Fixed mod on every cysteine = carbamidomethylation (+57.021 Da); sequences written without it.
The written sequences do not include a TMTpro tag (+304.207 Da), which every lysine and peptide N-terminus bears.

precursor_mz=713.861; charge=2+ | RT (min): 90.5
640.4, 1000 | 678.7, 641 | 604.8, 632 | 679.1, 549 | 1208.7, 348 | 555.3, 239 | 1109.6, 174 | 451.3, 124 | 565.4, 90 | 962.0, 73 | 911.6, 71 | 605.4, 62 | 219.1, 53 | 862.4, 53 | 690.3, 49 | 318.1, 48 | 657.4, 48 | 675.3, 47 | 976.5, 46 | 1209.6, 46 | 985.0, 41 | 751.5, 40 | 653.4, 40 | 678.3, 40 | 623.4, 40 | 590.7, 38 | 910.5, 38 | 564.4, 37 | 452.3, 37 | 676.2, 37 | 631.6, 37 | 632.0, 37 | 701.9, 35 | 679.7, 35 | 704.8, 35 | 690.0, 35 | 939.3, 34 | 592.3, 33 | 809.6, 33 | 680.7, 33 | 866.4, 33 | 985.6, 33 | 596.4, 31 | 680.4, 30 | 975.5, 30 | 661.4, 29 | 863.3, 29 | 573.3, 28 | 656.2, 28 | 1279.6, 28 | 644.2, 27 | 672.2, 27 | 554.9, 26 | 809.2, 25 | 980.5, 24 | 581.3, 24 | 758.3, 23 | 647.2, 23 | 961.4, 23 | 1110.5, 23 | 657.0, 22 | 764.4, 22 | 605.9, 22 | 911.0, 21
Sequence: FIWDNEVAE
Confidence: highly likely
Competing matches: none close
Formula: C60[13C]7H96N12[15N]2O20
Intensity explained: 18%
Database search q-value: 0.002
Specificity: one end was not made by the enzyme
Marked peaks: 219.1 -> y2+ | 318.1 -> y3+ | 452.3 -> b1+ | 565.4 -> b2+ | 704.8 -> prec-H2O++ | 751.5 -> b3+ | 862.4 -> y7+ | 863.3 -> y7+ 13C | 866.4 -> b4+ | 975.5 -> y8+ | 980.5 -> b5+ | 1109.6 -> b6+ | 1110.5 -> b6+ 13C | 1208.7 -> b7+ | 1209.6 -> b7+ 13C

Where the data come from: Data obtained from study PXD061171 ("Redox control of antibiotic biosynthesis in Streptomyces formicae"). The biological material was derived from Streptomyces formicae. The sample: material: whole-cell biomass; medium: SFM agar; time: 5 days growth. Enzymatic digestion was performed using trypsin. Data were collected with CID fragmentation on Orbitrap Eclipse. Fragment masses are of low resolution, good to about 0.5 m/z.